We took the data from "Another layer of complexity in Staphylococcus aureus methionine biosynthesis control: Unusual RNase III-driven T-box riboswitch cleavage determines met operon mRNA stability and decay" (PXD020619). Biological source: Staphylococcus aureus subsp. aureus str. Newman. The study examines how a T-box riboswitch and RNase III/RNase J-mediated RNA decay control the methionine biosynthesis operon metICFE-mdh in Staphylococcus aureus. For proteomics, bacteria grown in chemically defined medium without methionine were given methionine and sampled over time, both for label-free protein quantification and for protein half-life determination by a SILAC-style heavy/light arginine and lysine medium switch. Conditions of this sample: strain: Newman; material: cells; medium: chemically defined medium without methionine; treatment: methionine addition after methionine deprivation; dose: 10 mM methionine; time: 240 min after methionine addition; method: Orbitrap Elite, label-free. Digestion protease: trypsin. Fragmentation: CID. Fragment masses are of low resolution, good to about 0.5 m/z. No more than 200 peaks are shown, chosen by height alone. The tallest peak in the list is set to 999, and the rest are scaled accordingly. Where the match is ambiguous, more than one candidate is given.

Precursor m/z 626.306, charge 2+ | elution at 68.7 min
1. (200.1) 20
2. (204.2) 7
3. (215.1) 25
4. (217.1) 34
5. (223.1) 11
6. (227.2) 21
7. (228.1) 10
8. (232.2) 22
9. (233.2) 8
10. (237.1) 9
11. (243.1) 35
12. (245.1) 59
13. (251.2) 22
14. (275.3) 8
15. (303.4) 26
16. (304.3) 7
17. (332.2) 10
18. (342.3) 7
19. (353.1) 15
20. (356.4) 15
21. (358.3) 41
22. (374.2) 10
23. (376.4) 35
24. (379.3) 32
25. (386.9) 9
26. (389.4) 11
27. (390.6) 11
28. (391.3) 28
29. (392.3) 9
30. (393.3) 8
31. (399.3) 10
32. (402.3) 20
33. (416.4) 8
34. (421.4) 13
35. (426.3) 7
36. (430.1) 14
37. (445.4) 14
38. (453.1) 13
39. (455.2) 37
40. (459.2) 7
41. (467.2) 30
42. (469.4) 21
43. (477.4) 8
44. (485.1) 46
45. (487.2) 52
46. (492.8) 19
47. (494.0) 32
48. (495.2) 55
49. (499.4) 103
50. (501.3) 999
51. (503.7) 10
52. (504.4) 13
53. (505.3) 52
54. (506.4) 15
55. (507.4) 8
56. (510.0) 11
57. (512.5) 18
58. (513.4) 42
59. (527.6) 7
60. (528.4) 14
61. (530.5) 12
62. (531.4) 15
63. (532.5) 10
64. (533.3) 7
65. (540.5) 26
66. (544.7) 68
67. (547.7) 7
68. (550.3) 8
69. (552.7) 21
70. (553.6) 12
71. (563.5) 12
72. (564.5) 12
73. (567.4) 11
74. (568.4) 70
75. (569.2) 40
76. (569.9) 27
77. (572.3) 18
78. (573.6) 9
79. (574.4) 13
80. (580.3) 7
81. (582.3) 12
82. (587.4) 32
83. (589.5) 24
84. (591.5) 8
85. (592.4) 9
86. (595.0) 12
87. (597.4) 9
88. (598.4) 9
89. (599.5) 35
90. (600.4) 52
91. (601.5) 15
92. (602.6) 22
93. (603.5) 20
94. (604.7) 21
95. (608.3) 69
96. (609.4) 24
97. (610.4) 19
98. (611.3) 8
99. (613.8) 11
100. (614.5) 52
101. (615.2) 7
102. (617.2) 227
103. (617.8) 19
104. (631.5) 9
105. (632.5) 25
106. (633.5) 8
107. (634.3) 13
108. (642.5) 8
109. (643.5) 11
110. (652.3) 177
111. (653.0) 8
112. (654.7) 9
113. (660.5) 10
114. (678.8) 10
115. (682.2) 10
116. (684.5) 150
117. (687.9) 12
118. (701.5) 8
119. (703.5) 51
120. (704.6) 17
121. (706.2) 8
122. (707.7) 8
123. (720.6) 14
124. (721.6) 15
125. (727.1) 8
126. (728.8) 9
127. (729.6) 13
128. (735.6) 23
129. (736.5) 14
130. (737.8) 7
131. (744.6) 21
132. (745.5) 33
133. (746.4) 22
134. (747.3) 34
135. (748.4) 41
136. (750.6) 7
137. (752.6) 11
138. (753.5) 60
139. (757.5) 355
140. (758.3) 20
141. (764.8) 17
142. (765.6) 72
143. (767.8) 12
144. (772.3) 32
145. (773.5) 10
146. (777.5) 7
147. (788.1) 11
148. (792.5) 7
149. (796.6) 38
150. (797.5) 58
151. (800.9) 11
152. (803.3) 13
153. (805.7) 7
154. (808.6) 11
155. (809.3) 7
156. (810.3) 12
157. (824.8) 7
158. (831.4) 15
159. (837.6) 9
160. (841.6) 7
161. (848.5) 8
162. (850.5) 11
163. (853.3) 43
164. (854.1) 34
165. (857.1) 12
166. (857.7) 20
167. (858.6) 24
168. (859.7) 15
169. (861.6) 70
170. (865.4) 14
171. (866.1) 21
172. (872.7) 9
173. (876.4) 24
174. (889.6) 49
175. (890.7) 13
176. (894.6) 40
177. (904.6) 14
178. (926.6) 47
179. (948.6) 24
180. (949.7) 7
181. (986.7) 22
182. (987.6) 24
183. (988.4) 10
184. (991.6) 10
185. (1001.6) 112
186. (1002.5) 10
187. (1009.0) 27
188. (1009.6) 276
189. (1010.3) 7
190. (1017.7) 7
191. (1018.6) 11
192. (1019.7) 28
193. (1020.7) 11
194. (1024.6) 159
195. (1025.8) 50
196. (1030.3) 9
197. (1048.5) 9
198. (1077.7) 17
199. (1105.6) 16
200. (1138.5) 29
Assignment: IEDELFE[+57.0215]TAK
Match probability: 0.40
Close rivals: IEDELFETAK[+57.0215], probability 0.15; none of these, probability 0.45
The fragments leave the site open.
Peak assignments (best match): 505.3 (y4), 652.3 (y5 +F), 765.6 (y6 +L), 894.6 (y7 +E), 1009.6 (y8 +D), 1138.5 (y9 +E), 243.1 (b2 +IE), 358.3 (b3 +D), 487.2 (b4 +E), 600.4 (b5 +L), 617.2 (precursor-H2O^2), 506.4 (y4 isotope), 601.5 (b5 isotope)